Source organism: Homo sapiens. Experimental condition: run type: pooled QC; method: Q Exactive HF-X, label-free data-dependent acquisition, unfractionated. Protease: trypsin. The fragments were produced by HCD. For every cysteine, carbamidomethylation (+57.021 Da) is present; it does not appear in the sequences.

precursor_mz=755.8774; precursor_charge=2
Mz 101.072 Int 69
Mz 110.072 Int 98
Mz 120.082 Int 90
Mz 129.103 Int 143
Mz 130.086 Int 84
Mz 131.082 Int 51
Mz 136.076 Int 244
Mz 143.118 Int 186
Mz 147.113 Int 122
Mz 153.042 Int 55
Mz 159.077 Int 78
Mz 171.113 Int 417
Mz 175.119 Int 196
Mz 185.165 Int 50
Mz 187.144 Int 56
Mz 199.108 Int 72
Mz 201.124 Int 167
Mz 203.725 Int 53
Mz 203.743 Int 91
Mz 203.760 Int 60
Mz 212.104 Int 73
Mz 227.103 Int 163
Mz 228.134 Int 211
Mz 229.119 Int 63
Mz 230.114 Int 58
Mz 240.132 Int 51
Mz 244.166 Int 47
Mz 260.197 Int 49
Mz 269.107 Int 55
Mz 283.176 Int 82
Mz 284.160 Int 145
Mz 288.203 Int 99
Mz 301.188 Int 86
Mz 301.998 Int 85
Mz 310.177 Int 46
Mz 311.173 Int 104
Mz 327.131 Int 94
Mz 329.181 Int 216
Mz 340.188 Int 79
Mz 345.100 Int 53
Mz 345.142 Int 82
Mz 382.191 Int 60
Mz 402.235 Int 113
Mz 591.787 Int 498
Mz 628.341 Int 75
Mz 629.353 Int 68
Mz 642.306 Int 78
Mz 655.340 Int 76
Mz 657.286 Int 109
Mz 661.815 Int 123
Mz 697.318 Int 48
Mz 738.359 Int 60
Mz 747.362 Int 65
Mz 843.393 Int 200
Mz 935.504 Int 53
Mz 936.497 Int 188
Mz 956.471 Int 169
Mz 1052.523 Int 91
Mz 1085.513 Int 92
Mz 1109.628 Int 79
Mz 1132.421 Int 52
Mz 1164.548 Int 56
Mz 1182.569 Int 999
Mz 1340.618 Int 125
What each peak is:
129.10  y1-H2O
130.09  y1-NH3
131.08  internal-GT-CO
136.08  imm(Y)
143.12  a2
147.11  y1
159.08  internal-GT
171.11  b2
199.11  internal-TP
201.12  internal-LS
212.10  internal-AGT-H2O
227.10  internal-PE
228.13  b3
229.12  internal-VE
230.11  internal-AGT
301.19  a4
310.18  y2
311.17  b4-H2O
329.18  b4
340.19  internal-PEL
591.79  y9 2+
642.31  y10 2+
657.29  y4
661.82  y11-H2O 2+
747.36  precursor-NH3 2+
843.39  y6
956.47  y7
1085.51  y8
1164.55  y9-H2O
1182.57  y9
1340.62  y11
Sequence: VAGTPELSVEW(diox)YK [0.85]
Chemical formula: C69H103N15O23
Calculated monoisotopic mass: 1509.7351 Da
Explained intensity: 66%
Bonds covered: 9 of 12
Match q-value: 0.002
Observed mass: 1509.740 Da
Order not shown by the fragments: V1-A2, S8-V9, E10-W11